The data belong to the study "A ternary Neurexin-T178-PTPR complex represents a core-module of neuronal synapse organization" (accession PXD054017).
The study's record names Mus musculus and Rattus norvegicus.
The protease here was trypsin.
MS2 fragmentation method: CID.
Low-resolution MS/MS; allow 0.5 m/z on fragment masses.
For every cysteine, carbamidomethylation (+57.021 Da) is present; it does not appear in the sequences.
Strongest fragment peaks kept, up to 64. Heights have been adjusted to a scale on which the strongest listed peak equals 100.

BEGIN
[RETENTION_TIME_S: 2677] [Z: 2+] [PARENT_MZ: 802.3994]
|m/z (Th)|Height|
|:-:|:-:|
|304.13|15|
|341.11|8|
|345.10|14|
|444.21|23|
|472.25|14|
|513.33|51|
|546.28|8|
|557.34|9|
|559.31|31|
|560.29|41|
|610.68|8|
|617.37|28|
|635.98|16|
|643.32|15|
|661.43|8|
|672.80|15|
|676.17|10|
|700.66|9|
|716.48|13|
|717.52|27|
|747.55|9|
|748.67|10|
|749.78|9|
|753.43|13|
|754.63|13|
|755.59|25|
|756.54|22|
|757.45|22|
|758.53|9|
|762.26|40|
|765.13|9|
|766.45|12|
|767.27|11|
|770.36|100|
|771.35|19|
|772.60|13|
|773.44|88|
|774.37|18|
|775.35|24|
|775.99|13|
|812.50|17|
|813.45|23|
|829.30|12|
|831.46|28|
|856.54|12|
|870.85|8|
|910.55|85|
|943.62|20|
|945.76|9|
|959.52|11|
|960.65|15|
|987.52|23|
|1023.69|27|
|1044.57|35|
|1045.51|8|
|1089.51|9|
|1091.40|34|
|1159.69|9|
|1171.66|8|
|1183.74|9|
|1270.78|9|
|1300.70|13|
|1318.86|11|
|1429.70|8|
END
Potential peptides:
#1 GIYSCIHGVAIEER: near certain
Mods: only the fixed ones
Calculated monoisotopic mass: 1602.7824 Da
Explained intensity: 35%
Backbone bonds with an ion: 12 of 13
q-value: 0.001
Observed mass: 1602.784 Da
Stretches of unproven order: G1-I2
Fragment matches: {"y2": 304.13, "y4": 546.28, "y5": 617.37, "y11^2+": 635.98, "y6": 716.48, "y12^2+": 717.52, "y7": 773.44, "y7 isotope": 774.37, "b7-18": 813.45, "b7": 831.46, "y8": 910.55, "a9": 959.52, "b9": 987.52, "y9": 1023.69, "b11": 1171.66, "y10": 1183.74, "y11": 1270.78, "b12": 1300.70, "b13": 1429.70}